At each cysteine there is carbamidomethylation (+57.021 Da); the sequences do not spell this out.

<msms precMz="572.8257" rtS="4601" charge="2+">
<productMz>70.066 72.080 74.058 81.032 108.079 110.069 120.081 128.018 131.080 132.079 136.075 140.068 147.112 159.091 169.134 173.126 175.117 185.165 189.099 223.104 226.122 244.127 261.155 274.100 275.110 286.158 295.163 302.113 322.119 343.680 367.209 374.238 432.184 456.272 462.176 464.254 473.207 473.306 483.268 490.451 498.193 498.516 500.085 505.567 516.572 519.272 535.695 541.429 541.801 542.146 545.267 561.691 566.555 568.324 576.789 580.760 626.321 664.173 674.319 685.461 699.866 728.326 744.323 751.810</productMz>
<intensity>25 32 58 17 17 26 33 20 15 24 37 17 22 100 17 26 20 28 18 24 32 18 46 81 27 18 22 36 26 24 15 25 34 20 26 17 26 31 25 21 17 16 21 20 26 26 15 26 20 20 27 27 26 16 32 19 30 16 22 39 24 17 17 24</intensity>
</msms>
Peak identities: {"72.080": "immonium V", "131.080": "a2", "147.112": "y1", "159.091": "immonium W", "244.127": "y2-NH3", "261.155": "y2", "274.100": "b3", "374.238": "y3", "473.306": "y4", "685.461": "y6"}
Leading candidate: TGDWLVVLNK
P(correct): 0.99
Modifications: none | Share of listed intensity explained: 24% | Protein: Nitrous-oxide reductase (nosZ, I3R9L6) | Protein positions: 477-486 | Taxon: Haloferax mediterranei | Observed mass: 1143.637 Da | Specificity: one end was not made by the enzyme

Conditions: The sample analysed here came from Haloferax mediterranei ATCC 33500. Sample conditions: strain: R-4 (ATCC 33500); material: membrane fraction (detergent micelles); genotype: wild type; treatment: anaerobic with 50 mM nitrate (denitrifying); time: 6 days anaerobic incubation; medium: 20% salt water with 0.5% yeast extract; extract: Triton X-100 solubilised membrane proteins; method: reversed-phase peptide LC, positive ESI QTOF, Auto MS/MS. Proteins were cut into peptides with trypsin. Spectra were acquired by CID fragmentation.